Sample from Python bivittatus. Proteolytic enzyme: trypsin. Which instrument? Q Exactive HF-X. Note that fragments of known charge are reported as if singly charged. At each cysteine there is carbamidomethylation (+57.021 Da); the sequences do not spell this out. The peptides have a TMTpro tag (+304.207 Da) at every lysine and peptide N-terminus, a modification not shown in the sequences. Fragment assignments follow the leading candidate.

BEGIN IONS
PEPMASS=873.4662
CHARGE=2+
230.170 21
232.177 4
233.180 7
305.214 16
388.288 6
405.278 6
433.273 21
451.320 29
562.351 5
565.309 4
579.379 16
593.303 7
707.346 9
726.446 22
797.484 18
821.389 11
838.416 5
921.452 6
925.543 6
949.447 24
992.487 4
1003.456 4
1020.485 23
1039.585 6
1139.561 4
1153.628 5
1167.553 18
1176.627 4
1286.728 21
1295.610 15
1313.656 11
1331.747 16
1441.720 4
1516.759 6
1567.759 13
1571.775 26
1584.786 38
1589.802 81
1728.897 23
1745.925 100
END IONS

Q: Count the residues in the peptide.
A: 9 residues.

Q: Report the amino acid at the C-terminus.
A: K = lysine.

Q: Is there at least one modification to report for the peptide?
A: No, there is none to report.

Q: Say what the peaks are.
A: 451.32: y1, 579.38: y2, 726.45: y3, 797.48: y4, 925.54: y5, 1039.59: y6, 1153.63: y7, 1313.66: y8, 433.27: b1, 593.30: b2, 707.35: b3, 821.39: b4, 949.45: b5, 1020.49: b6, 1167.55: b7, 1295.61: b8, 562.35: y2-NH3, 1003.46: b6-NH3, 405.28: a1, 565.31: a2, 921.45: a5, 992.49: a6, 1139.56: a7, 1745.93: p, 305.21: cleaved tag

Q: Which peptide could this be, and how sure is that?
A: QCNNQAFQK
Confidence in the match: 99%
Also possible: -

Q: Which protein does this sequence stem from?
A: ATP-dependent (S)-NAD(P)H-hydrate dehydratase (NAXD, A0A9F2R4N9), residues 484 to 492.